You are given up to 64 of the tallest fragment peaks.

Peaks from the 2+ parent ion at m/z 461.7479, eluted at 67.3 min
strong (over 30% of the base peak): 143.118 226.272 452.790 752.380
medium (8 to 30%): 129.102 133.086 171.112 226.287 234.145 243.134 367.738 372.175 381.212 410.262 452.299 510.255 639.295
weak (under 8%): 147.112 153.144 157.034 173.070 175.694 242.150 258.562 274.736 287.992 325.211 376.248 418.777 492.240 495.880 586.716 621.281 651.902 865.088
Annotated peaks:
129.10	y1-H2O
143.12	a2
147.11	y1
171.11	b2
234.15	y2
372.18	internal-IEE
381.21	y3
492.24	y4-H2O
510.26	y4
621.28	y5-H2O
639.30	y5
752.38	y6
Proposed peptide: GIIEEFSK
Confidence in the match: secure
Theoretical neutral mass: 921.4807 Da; Mass error: +0.5 ppm; Share of listed intensity explained: 39%; Cleavages seen: 6 of 7; From protein: DNA-directed RNA polymerase subunit beta N-terminal section (rpoB1, Q8HTL6); Residues: 142-149; Species: Chlamydomonas reinhardtii; Measured neutral mass: 921.481 Da

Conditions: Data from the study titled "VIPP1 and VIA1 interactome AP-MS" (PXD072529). Species in the dataset: Synechocystis sp. PCC 6803 and Chlamydomonas reinhardtii. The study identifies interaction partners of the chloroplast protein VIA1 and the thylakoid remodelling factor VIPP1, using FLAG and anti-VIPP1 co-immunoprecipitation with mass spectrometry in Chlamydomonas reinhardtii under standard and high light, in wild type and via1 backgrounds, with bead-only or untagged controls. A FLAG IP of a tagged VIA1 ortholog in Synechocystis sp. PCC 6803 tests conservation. The sample: extract: co-immunoprecipitation eluate, in-gel trypsin digest. Protease: trypsin. How were the ions fragmented? By HCD.